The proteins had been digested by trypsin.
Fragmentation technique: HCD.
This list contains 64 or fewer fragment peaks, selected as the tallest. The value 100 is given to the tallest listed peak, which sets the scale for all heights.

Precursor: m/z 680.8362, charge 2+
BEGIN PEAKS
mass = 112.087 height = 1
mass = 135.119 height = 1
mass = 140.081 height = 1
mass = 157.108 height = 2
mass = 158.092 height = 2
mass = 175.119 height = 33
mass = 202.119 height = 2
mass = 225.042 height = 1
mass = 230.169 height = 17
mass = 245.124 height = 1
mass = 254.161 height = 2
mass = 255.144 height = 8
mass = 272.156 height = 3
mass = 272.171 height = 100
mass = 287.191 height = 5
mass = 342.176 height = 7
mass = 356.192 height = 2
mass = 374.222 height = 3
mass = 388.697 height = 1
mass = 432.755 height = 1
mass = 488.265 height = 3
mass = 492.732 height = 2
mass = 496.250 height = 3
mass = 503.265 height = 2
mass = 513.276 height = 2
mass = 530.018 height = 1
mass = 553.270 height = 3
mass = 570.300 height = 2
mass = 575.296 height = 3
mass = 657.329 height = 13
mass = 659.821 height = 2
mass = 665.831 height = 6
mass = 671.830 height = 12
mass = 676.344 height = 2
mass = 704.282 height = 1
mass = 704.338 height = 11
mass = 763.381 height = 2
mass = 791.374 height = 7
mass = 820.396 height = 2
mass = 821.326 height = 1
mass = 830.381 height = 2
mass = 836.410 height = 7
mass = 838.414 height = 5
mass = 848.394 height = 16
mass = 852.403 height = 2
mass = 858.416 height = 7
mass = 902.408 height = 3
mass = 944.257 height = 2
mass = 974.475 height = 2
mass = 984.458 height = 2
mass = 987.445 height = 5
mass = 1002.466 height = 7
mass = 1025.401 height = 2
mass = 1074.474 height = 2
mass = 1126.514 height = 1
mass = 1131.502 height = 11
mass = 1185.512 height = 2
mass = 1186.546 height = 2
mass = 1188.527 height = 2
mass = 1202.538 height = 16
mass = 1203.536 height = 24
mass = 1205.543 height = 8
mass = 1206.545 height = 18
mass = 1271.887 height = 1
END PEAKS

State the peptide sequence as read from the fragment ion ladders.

The precursor, m/z 680.8362 with charge state 2+, has neutral mass 1359.658 Da.

Beginning at water plus a proton (19.018), read the y ions from the C-terminus:
y1 175.119: +156.101 = R
y 513.276: +338.157 = a stretch that the mass alone does not identify
y 570.300: +57.024 = G
y 657.329: +87.029 = S
y 987.445: +330.116 = a stretch that the mass alone does not identify
y 1074.474: +87.029 = S
Taking the last y ion from MH+ leaves 286.19 = G with the terminal +229.16

With a proton (1.007) as the starting point, the b ladder from the N-terminus reads:
b1 287.191: +286.184 = G with the terminal +229.16
b2 374.222: +87.031 = S
b 488.265: +114.043 = a gap consistent with N, or G + G
b 575.296: +87.031 = S
b 704.338: +129.042 = E
b 791.374: +87.036 = S
b 848.394: +57.020 = G
b 1002.466: +154.072 = possibly G + P (order not shown)
b 1186.546: +184.080 = possibly P + S (order not shown)
Last b ion to MH+ minus water: 156.11 = R

These singly charged ions give only part of the sequence: [TMT6plex]-GS{114.043}SESG{154.072}{184.080}R.

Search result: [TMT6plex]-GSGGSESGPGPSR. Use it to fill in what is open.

GG weighs 114.043, for the gap of 114.043.
PG weighs 154.074, for the gap of 154.072.
PS weighs 184.085, for the gap of 184.080.
Whole peptide: calculated 1359.658 Da, measured 1359.658.

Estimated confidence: 0.99
Fragment ions: Imm-R-NH3 at 112.087, y1-H2O at 157.108, y1-NH3 at 158.092, y1 at 175.119, whole tag at 230.169, y2-NH3 at 245.124, b1 at 287.191, y3-NH3 at 342.176, b2 at 374.222, b4 at 488.265, y5-NH3 at 496.250, y5 at 513.276, y6-NH3 at 553.270, y6 at 570.300, b5 at 575.296, y7 at 657.329, prec-H2O++ at 671.830, a6 at 676.344, b6 at 704.338, a7 at 763.381, b7 at 791.374, a8 at 820.396, b8-H2O at 830.381, b8 at 848.394, a10 at 974.475, b10-H2O at 984.458, y11 at 987.445, b10 at 1002.466, y12 at 1074.474, b12 at 1186.546